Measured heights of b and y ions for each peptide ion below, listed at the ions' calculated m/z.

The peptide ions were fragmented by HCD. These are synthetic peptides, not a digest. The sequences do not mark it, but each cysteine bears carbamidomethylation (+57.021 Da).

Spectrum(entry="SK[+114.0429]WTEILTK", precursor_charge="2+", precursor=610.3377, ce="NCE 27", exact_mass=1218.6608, mass_to_charge=[147.113, 248.160, 330.177, 361.245, 474.329, 516.257, 566.822, 603.371, 617.304, 704.419, 746.347, 859.431, 890.498, 972.515, 1073.563], height=[90, 140, 300, 110, 80, 150, 120, 70, 20, 280, 40, 90, 999, 70, 40], ann=["y1", "y2", "b2", "y3", "y4", "b3", "y8^2+", "y5", "b4", "y6", "b5", "b6", "y7", "b7", "b8"])

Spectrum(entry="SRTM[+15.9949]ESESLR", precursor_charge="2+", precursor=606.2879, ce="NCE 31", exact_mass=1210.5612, mass_to_charge=[175.119, 375.235, 591.310, 837.341], height=[999, 666, 666, 333], ann=["y1", "y3", "y5", "b7"])

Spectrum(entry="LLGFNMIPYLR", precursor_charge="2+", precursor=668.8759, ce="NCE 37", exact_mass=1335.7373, mass_to_charge=[175.119, 227.175, 284.197, 288.203, 451.266, 548.319, 661.403, 676.349, 792.444, 906.487, 1053.555, 1110.576, 1223.661], height=[200, 250, 170, 30, 40, 999, 300, 10, 250, 410, 110, 779, 60], ann=["y1", "b2", "b3", "y2", "y3", "y4", "y5", "b6", "y6", "y7", "y8", "y9", "y10"])

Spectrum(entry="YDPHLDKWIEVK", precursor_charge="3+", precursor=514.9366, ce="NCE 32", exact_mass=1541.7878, mass_to_charge=[147.113, 246.181, 279.098, 337.697, 375.224, 401.745, 459.258, 488.308, 513.209, 515.800, 584.330, 626.293, 632.856, 674.387, 690.370, 741.320, 802.482, 917.509, 1030.593, 1167.652], height=[280, 490, 410, 30, 150, 30, 20, 180, 20, 80, 529, 20, 999, 120, 80, 20, 60, 100, 160, 20], ann=["y1", "y2", "b2", "y5^2+", "y3", "y6^2+", "y7^2+", "y4", "b4", "y8^2+", "y9^2+", "b5", "y10^2+", "y5", "y11^2+", "b6", "y6", "y7", "y8", "y9"])

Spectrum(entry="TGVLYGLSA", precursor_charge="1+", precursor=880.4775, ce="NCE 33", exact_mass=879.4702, mass_to_charge=[159.076, 177.087, 258.145, 290.171, 347.193, 371.229, 510.256, 534.292, 591.314, 623.340, 704.398], height=[70, 130, 999, 70, 30, 330, 110, 110, 190, 50, 70], ann=["b2", "y2", "b3", "y3", "y4", "b4", "y5", "b5", "b6", "y6", "b7"])

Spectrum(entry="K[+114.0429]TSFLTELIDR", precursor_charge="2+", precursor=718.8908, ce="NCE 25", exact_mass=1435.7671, mass_to_charge=[175.119, 290.146, 344.193, 403.230, 431.225, 516.314, 578.293, 645.357, 691.377, 746.404, 792.425, 859.488, 921.468, 1006.557, 1034.552, 1093.589, 1147.636, 1194.636, 1262.663], height=[140, 140, 400, 110, 130, 100, 150, 130, 240, 350, 70, 270, 70, 300, 60, 999, 70, 190, 80], ann=["y1", "y2", "b2", "y3", "b3", "y4", "b4", "y5", "b5", "y6", "b6", "y7", "b7", "y8", "b8", "y9", "b9", "y10", "b10"])

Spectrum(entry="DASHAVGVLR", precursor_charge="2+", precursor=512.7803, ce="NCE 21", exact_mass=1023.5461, mass_to_charge=[175.119, 187.071, 274.103, 288.203, 376.232, 411.162, 419.748, 444.293, 455.267, 482.199, 543.361, 581.268, 614.398, 751.457, 838.489, 850.442], height=[180, 90, 70, 90, 869, 390, 999, 430, 470, 579, 509, 320, 669, 180, 60, 100], ann=["y1", "b2", "b3", "y2", "y7^2+", "b4", "y8^2+", "y4", "y9^2+", "b5", "y5", "b6", "y6", "y7", "y8", "b9"])

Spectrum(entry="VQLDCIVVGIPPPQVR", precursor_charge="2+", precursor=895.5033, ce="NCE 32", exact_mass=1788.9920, mass_to_charge=[175.119, 228.134, 341.218, 456.245, 499.299, 596.352, 616.276, 693.404, 729.360, 806.488, 828.428, 863.510, 962.578, 984.518, 1061.647, 1174.731, 1334.761, 1449.788, 1562.872], height=[30, 100, 20, 30, 20, 70, 30, 999, 70, 70, 40, 340, 210, 20, 190, 40, 30, 30, 30], ann=["y1", "b2", "b3", "b4", "y4", "y5", "b5", "y6", "b6", "y7", "b7", "y8", "y9", "b9", "y10", "y11", "y12", "y13", "y14"])

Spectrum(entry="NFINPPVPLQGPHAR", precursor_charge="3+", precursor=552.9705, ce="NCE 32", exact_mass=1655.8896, mass_to_charge=[175.119, 262.119, 375.203, 438.246, 480.268, 487.780, 489.246, 536.307, 537.289, 584.833, 586.298, 641.854, 665.348, 778.432, 782.420, 875.485, 974.553, 1071.606, 1168.659], height=[30, 240, 180, 240, 20, 20, 30, 60, 80, 999, 10, 30, 70, 20, 10, 430, 40, 150, 30], ann=["y1", "b2", "b3", "y8^2+", "y4", "y9^2+", "b4", "y10^2+", "y5", "y11^2+", "b5", "y12^2+", "y6", "y7", "b7", "y8", "y9", "y10", "y11"])

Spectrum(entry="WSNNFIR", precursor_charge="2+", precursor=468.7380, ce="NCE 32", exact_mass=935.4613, mass_to_charge=[175.119, 274.119, 288.203, 435.271, 549.314, 663.357, 750.389], height=[270, 60, 140, 140, 190, 470, 999], ann=["y1", "b2", "y2", "y3", "y4", "y5", "y6"])